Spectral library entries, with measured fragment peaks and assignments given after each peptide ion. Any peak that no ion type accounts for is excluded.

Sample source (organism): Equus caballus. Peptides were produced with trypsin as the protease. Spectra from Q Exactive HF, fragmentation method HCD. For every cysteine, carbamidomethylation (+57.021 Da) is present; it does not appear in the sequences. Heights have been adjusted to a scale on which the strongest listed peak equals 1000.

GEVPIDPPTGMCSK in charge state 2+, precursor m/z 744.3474
- 159.0773|53 a2
- 187.0717|194 b2
- 286.1391|44 b3
- 326.1712|518 internal EVP
- 383.1932|36 b4
- 394.1746|25 y3
- 425.2388|31 internal VPID
- 439.1992|109 y8²⁺
- 582.2379|25 y5
- 642.8043|26 y12-NH3²⁺
- 683.2890|29 y6
- 780.3361|125 y7
- 859.3803|39 y8-H2O
- 877.3906|1000 y8
- 992.4182|237 y9
Confidence: firm, 99%

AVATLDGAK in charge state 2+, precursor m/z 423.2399
- 101.0711|20 internal GA-CO
- 129.0658|31 internal GA
- 129.1022|142 y1-H2O
- 130.0862|76 y1-NH3
- 143.1178|1000 a2
- 147.1127|207 y1
- 171.1127|397 b2
- 173.0919|33 internal AT
- 187.1447|17 internal TL-CO
- 201.1234|22 y2-NH3
- 215.1380|15 internal TL
- 218.1506|38 y2
- 242.1505|38 b3
- 244.0926|30 internal DGA
- 275.1712|225 y3
- 329.1813|28 y7-H2O²⁺
- 378.7165|22 y8-H2O²⁺
- 390.1979|110 y4
- 414.2322|18 precursor-H2O²⁺
- 414.7257|29 precursor-NH3²⁺
- 503.2811|108 y5
- 604.3296|210 y6
- 657.3563|95 y7-H2O
- 675.3663|770 y7
- 774.4330|51 y8
Confidence: firm, 99%

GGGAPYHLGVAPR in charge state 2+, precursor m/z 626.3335
- 136.0756|25 immonium Y
- 172.0716|424 b3
- 175.1191|83 y1
- 215.1140|352 a4
- 223.1568|24 internal HL-CO
- 233.1287|126 internal PY-CO
- 243.1088|186 b4
- 251.1498|60 internal HL
- 255.1452|109 y2-NH3
- 261.1226|66 internal PY
- 272.1718|135 y2
- 301.1291|34 internal YH
- 312.1679|58 a5
- 326.1823|23 y3-NH3
- 340.1618|81 b5
- 343.2090|185 y3
- 375.2243|483 y7²⁺
- 398.1819|153 internal PYH
- 442.2783|65 y4
- 456.7552|97 y8²⁺
- 475.2332|54 a6
- 485.2135|20 b6-H2O
- 499.2987|779 y5
- 503.2279|57 b6
- 505.2822|939 y9²⁺
- 511.2688|65 internal PYHL
- 540.7990|99 y10²⁺
- 568.2877|28 internal PYHLG
- 569.3169|65 y11²⁺
- 597.8207|37 y12²⁺
- 612.2872|78 a7
- 612.3863|627 y6
- 617.3254|37 precursor-H2O²⁺
- 640.2839|186 b7
- 667.3593|32 internal PYHLGV
- 725.3719|84 a8
- 749.4421|573 y7
- 753.3677|129 b8
- 810.3907|47 b9
- 881.4623|32 a10
- 909.4583|74 b10
- 912.5062|285 y8
- 980.4955|93 b11
- 992.5358|30 y9-NH3
- 1009.5582|1000 y9
Confidence: firm, 99%

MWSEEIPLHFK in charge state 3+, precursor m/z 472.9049
- 147.1134|47 y1
- 159.0916|239 immonium W
- 189.0871|151 internal SE-CO
- 199.0718|21 internal SE-H2O
- 217.0820|251 internal SE
- 246.1225|30 internal WS-CO
- 251.1509|38 internal LH
- 257.1401|36 internal HF-CO
- 259.0932|48 internal EE
- 274.1170|43 internal WS
- 285.1346|111 internal HF
- 290.1323|451 a2
- 294.1812|122 y2
- 318.1274|193 b2
- 321.1922|283 y5²⁺
- 328.1143|42 internal SEE-H2O
- 346.1246|377 internal SEE
- 348.2032|193 internal PLH
- 385.1529|26 internal WSE-H2O
- 387.1483|24 b3-H2O
- 398.2180|23 internal LHF
- 403.1609|26 internal WSE
- 405.1585|56 b3
- 413.2280|26 y3-H2O
- 431.2409|282 y3
- 459.2121|30 internal SEEI
- 495.2739|81 internal PLHF
- 497.7743|23 y8-H2O²⁺
- 516.1873|55 b4-H2O
- 532.2004|57 internal WSEE
- 534.2029|69 b4
- 544.3241|118 y4
- 550.2948|22 y9²⁺
- 635.2523|39 a5
- 641.3769|1000 y5
- 645.2396|30 b5-H2O
- 663.2435|68 b5
- 754.4597|93 y6
- 865.4931|23 y7-H2O
- 883.5009|101 y7
- 1012.5445|47 y8
- 1099.5798|69 y9
Confidence: firm, 99%